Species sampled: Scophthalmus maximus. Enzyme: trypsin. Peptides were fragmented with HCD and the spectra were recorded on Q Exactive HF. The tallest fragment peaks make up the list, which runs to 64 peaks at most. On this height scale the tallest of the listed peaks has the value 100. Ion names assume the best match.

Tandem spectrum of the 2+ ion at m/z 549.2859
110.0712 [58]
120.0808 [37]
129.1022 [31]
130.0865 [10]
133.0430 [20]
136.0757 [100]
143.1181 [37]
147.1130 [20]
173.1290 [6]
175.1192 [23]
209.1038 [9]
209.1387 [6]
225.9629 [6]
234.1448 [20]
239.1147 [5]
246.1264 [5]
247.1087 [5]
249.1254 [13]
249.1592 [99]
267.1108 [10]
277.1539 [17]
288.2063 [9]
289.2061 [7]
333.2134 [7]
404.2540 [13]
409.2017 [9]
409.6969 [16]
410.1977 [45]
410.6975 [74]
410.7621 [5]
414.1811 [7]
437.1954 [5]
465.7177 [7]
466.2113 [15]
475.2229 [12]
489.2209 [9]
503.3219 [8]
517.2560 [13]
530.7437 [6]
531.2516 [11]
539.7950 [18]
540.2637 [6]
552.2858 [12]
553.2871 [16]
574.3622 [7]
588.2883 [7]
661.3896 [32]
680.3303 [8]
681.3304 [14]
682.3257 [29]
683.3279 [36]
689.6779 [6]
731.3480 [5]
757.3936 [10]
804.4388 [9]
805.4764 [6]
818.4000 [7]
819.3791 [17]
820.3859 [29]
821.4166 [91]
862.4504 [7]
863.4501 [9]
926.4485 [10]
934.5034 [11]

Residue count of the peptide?
It contains 10 residues.

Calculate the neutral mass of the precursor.
Applying (m/z − 1.00728) × 2 yields 1096.557 Da.

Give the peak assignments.
147.1130 (y1); 234.1448 (y2); 333.2134 (y3); 404.2540 (y4); 503.3219 (y5); 574.3622 (y6); 661.3896 (y7); 821.4166 (y8); 934.5034 (y9); 277.1539 (b2); 129.1022 (y1-H2O); 130.0865 (y1-NH3); 249.1592 (a2); 133.0430 (C(cam) immonium); 136.0757 (Y immonium)

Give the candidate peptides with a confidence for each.
YLC(+57.02)SAVAVSK (confidence 99%)

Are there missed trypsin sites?
There are none.

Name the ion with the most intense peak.
m/z: 136.0757 | Ion: Y immonium | Description: the immonium ion of tyrosine